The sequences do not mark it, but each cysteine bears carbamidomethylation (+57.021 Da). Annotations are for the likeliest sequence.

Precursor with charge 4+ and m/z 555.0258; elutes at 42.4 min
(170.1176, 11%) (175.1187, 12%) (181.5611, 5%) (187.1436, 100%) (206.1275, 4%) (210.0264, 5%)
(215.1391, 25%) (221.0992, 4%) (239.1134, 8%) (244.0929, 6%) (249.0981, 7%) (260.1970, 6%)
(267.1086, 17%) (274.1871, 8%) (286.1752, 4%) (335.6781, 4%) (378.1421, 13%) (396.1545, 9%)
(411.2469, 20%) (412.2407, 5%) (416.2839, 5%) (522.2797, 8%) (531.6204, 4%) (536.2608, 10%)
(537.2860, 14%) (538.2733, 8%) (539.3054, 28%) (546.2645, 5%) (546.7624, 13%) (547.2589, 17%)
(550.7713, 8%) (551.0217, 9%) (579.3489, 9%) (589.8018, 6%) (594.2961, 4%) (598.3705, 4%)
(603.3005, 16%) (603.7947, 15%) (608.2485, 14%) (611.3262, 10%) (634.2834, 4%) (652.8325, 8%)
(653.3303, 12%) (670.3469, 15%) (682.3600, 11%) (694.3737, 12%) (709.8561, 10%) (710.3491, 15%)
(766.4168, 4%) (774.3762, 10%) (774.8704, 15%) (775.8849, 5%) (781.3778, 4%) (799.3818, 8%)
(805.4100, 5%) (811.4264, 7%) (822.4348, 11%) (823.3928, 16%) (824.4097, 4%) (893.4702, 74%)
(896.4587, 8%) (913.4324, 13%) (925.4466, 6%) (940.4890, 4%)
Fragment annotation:
175.1187: y1+
709.8561: y11++
774.3762: y12++
215.1391: b2+
670.3469: b6+
335.6781: b6++
799.3818: b7+
653.3303: b6-NH3+
781.3778: b7-H2O+
187.1436: a2+
550.7713: precursor-NH3++++
551.0217: precursor-NH3++++ isotope
Peptide candidates:
#1 ITSPRDEWVFADM(ox)DLLHR (0.55)
Precursor neutral mass: 2216.074 Da
Probably mixed in: TIAQDYGVLK (2+), giving y2+ 260.1970, b3+ 286.1752, y4+ 416.2839, y5+ 579.3489, y6+ 694.3737, y7+ 822.4348, y8+ 893.4702

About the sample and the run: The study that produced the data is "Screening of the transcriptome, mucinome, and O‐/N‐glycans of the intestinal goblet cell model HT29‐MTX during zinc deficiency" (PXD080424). The sample comes from Homo sapiens. The protease here was trypsin. MS2 spectra: HCD, acquired on Orbitrap Eclipse.